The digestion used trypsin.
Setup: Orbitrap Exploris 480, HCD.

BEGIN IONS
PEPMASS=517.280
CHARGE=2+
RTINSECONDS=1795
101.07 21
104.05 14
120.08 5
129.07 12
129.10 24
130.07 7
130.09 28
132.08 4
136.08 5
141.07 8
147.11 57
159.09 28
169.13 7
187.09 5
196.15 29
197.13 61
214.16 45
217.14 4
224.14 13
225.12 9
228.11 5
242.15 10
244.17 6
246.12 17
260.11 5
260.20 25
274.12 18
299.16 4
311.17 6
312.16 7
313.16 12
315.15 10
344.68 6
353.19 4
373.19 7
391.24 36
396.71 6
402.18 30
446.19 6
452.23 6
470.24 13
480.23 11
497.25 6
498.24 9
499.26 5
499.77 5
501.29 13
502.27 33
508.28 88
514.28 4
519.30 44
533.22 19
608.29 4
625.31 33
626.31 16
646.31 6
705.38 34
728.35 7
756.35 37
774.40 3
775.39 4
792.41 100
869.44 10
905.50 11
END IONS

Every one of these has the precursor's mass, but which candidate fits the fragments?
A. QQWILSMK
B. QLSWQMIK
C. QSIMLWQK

Candidate B. b and y ions that find a matching peak: 2 for A, 10 for B and 4 for C.

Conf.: 99%
Annotated peaks: [(147.11, "y1"), (260.20, "y2"), (391.24, "y3"), (519.30, "y4"), (705.38, "y5"), (353.19, "y5 2+"), (792.41, "y6"), (396.71, "y6 2+"), (905.50, "y7"), (242.15, "b2"), (129.10, "y1-H2O"), (130.09, "y1-NH3"), (501.29, "y4-H2O"), (502.27, "y4-NH3"), (344.68, "y5-NH3 2+"), (774.40, "y6-H2O"), (775.39, "y6-NH3"), (224.14, "b2-H2O"), (225.12, "b2-NH3"), (311.17, "b3-H2O"), (312.16, "b3-NH3"), (497.25, "b4-H2O"), (498.24, "b4-NH3"), (625.31, "b5-H2O"), (756.35, "b6-H2O"), (869.44, "b7-H2O"), (101.07, "a1"), (214.16, "a2"), (508.28, "precursor-H2O 2+"), (246.12, "SW-CO internal"), (260.11, "QM internal"), (274.12, "SW internal"), (315.15, "WQ internal"), (373.19, "QMI internal"), (402.18, "SWQ internal"), (446.19, "WQM internal"), (533.22, "SWQM internal"), (104.05, "imm M"), (159.09, "imm W")]